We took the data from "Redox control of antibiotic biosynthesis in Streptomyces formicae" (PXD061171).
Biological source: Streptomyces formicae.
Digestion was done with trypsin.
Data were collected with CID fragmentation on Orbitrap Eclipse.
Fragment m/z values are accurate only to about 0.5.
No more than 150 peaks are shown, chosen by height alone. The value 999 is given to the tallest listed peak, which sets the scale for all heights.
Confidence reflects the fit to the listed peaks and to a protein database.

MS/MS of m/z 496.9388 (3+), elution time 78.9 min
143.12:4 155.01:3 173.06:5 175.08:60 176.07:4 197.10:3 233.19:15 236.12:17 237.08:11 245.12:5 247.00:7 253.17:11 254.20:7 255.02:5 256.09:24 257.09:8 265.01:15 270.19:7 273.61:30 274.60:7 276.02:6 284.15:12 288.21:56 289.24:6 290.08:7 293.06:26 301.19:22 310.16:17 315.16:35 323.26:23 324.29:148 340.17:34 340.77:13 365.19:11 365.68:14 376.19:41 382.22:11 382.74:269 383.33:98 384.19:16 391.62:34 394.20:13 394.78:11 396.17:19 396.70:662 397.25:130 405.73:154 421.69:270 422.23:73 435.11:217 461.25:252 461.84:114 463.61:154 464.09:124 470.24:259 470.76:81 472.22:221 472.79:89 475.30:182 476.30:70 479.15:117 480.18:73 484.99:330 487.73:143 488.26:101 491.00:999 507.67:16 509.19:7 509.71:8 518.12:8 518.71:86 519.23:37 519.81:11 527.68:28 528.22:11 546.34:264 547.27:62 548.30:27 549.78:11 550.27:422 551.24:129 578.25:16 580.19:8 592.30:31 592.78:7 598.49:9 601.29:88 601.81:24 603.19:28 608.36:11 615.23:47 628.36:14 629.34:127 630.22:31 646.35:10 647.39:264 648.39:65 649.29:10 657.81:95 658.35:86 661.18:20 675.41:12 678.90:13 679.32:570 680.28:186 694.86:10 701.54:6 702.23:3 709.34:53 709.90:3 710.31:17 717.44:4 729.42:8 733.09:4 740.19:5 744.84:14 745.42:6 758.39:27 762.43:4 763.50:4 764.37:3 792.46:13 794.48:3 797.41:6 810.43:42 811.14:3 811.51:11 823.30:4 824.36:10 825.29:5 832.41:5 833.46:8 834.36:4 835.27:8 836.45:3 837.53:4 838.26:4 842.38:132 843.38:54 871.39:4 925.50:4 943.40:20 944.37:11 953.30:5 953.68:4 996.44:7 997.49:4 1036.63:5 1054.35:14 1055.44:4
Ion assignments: y1+ at 175.08 | y2+ at 288.21 | b4++ at 324.29 | y5++ at 340.17 | b1+ at 376.19 | b5-H2O++ at 396.70 | b5++ at 405.73 | y6++ at 421.69 | y3+ at 435.11 | b6-H2O++ at 461.25 | b6++ at 470.24 | y7++ at 472.22 | b2+ at 475.30 | b2+ isotope at 476.30 | precursor-H2O+++ at 491.00 | b7-H2O++ at 518.71 | b7++ at 527.68 | b3+ at 546.34 | b3+ isotope at 547.27 | y4+ at 550.27 | y4+ isotope at 551.24 | b8-H2O++ at 592.30 | b8++ at 601.29 | b4-H2O+ at 629.34 | b4-H2O+ isotope at 630.22 | b4+ at 647.39 | b4+ isotope at 648.39 | b9++ at 657.81 | y5+ at 679.32 | y5+ isotope at 680.28 | b5+ at 810.43 | y6+ at 842.38 | y6+ isotope at 843.38
First choice: (tmtpro)-AVATYEDFLR (confidence 0.99)
PTMs: a TMTpro tag on the N-terminus
Formula: C62[13C]7H106N14[15N]2O20
Bond coverage: 9 of 9
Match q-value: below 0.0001
Source protein: Putative cytochrome P450 hydroxylase (KY5_2597, A0A291Q7Z9)
Position in protein: 118-127
Residues the ladder does not order: none